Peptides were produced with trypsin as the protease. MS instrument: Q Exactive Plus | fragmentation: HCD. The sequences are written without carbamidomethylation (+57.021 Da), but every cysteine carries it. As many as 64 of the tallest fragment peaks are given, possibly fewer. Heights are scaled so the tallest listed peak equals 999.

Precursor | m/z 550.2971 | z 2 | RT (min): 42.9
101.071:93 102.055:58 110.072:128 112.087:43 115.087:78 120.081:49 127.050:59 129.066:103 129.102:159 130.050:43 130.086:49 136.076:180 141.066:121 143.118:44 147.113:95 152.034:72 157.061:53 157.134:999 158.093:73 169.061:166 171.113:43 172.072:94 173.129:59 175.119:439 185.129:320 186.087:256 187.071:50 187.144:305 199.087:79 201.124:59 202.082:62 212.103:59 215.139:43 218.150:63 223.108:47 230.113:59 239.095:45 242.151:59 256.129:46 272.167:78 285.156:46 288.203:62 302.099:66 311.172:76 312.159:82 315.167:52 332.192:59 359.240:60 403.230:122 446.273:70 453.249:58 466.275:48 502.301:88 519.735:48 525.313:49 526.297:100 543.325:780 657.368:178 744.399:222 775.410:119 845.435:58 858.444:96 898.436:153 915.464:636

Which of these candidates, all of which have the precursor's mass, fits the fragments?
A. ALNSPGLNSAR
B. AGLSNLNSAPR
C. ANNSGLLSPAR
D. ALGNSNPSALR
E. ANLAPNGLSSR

(D)

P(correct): 99%
Annotated peaks: 112.09 imm(R-NH3); 143.12 internal-LG-CO; 157.13 a(2); 158.09 y(1)-NH3; 171.11 internal-LG; 172.07 internal-GN; 175.12 y(1); 185.13 b(2); 202.08 internal-NS; 212.10 internal-NP; 242.15 b(3); 256.13 internal-PSA; 272.17 y(5)^2+; 285.16 internal-LGN; 288.20 y(2); 359.24 y(3); 446.27 y(4); 525.31 y(5)-H2O; 526.30 y(5)-NH3; 543.33 y(5); 657.37 y(6); 744.40 y(7); 858.44 y(8); 898.44 y(9)-NH3; 915.46 y(9)